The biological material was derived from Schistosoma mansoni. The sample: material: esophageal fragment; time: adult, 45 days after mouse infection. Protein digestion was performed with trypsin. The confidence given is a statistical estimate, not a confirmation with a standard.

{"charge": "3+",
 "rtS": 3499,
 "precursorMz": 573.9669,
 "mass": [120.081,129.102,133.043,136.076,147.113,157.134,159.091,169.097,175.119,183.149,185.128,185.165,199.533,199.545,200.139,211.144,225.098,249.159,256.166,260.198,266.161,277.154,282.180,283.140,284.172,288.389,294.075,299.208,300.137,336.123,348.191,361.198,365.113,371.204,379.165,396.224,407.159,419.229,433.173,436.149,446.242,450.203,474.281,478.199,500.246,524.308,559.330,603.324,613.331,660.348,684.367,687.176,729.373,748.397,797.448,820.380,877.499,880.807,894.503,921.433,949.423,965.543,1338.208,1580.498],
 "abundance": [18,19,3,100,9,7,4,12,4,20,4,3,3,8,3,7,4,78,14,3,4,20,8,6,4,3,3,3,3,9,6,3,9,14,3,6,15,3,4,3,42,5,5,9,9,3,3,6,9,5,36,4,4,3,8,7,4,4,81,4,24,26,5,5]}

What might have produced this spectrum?
RFGLEGC[Carbamidomethyl]EVLIPAMK
Estimated confidence: very strong

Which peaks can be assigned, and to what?
120.081	imm F
129.102	y1-H2O
133.043	imm C(cam)
147.113	y1
361.198	b3
446.242	y4
474.281	b4
559.330	y5
603.324	b5
660.348	b6
820.380	b7
949.423	b8

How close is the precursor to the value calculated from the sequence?
The computed m/z is 573.9689; the error is therefore -3.4 ppm.

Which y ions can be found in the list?
y1, y4 and y5.

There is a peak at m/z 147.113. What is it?
Peak m/z 147.113 -> y1: the last residue (K), charge 1+.

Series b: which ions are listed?
b3, b4, b5, b6, b7 and b8.